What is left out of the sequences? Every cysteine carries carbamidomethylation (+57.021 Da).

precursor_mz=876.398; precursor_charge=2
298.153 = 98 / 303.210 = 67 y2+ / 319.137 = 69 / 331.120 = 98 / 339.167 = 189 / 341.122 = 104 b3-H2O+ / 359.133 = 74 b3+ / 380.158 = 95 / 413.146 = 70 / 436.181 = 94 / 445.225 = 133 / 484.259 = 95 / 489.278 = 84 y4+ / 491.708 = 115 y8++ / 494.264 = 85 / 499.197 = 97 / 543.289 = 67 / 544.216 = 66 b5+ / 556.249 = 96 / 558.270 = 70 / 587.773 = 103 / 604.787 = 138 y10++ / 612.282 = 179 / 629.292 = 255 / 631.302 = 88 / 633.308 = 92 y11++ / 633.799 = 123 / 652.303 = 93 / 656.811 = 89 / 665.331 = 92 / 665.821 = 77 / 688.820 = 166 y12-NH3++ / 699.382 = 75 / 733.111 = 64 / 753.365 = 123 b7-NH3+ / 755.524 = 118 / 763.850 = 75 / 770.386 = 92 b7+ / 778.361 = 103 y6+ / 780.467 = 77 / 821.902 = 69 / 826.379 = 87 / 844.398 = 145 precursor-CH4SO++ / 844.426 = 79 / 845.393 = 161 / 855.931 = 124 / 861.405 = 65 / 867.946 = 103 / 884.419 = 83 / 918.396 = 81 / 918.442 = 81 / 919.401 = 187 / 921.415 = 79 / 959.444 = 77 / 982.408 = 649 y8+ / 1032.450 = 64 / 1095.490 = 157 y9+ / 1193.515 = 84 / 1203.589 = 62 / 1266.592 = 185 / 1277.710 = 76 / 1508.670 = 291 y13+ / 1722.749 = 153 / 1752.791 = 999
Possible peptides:
1. GWDQGLLGM(ox)CEGEKR (prob. 0.99)
Modifications: oxidation on M9
Molecular formula: C72H114N22O25S2
Theoretical neutral mass: 1750.7767 Da
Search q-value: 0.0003
Protein: Peptidyl-prolyl cis-trans isomerase FKBP2 (Fkbp2, P45878)
Protein's organism: Mus musculus
Neutral mass: 1750.781 Da

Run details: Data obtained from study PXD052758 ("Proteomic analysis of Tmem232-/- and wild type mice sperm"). Source organism: Mus musculus. The protein sample was treated with trypsin for digestion. Measured on timsTOF Pro. Multiply charged fragments may be listed at their singly charged m/z, since the data were charge-deconvoluted.